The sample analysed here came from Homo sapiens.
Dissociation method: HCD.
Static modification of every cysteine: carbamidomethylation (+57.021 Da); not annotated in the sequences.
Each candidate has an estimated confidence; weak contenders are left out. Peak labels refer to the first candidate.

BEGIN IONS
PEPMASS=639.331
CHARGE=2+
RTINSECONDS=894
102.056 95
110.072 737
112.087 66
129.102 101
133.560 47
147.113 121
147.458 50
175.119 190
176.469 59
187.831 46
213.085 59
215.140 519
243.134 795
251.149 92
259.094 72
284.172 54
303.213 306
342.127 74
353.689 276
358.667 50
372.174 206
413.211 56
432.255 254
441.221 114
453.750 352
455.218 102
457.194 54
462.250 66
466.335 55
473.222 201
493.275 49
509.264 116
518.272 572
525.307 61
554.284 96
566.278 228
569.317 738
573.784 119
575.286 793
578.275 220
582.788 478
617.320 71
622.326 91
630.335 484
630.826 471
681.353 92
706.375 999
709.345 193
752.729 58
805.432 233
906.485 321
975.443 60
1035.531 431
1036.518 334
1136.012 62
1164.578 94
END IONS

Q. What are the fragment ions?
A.
mz,ion
147.113,y1 +K
303.213,y2 +R
432.255,y3 +E
569.317,y4 +H
706.375,y5 +H
353.689,y5++
805.432,y6 +V
906.485,y7 +T
453.750,y7++
1035.531,y8 +E
518.272,y8++
1164.578,y9 +E
582.788,y9++
243.134,b2 +LE
372.174,b3 +E
473.222,b4 +T
709.345,b6 +VH
975.443,b8 +HE
566.278,b9++ +R
129.102,y1-H2O
509.264,y8-H2O++
573.784,y9-H2O++
455.218,b4-H2O
554.284,b5-H2O
215.140,a2
681.353,a6
630.335,precursor-H2O++
630.826,precursor-NH3++
102.056,immonium E
110.072,immonium H
112.087,immonium R-NH3

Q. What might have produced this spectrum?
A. {"LEETVHHERK": 0.99}

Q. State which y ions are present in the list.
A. y1, y2, y3, y4, y5, y6, y7, y8 and y9.

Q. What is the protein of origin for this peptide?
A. Rho GTPase-activating protein 22 (ARHGAP22, Q7Z5H3), residues 157 to 166.